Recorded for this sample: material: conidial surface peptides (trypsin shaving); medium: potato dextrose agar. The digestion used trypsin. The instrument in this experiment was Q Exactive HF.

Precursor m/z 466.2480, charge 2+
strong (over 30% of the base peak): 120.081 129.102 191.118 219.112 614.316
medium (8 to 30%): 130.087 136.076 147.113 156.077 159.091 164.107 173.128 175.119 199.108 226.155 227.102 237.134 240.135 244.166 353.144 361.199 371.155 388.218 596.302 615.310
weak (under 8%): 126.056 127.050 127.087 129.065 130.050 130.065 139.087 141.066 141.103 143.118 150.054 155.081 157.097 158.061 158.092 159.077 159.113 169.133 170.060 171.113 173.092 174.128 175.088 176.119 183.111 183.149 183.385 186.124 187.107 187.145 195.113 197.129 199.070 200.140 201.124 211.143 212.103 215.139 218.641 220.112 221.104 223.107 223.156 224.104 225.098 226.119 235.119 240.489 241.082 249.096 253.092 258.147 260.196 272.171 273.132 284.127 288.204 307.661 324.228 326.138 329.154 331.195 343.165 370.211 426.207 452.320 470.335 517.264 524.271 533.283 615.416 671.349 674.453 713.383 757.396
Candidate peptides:
1. AFVPEGSPK | confident, 99%
Formula: C43H66N10O13 | Matched intensity: 50% | Backbone bonds with an ion: 7 of 8 | Order taken from the database: A1-F2
Fragment annotation: 120.081 [imm(F)], 129.102 [y1-H2O], 130.087 [y1-NH3], 147.113 [y1], 191.118 [a2], 219.112 [b2], 226.155 [y2-H2O], 244.166 [y2], 307.661 [y6++], 331.195 [y3], 370.211 [y4-H2O], 371.155 [internal PEGS], 388.218 [y4], 517.264 [y5], 596.302 [y6-H2O], 614.316 [y6], 713.383 [y7]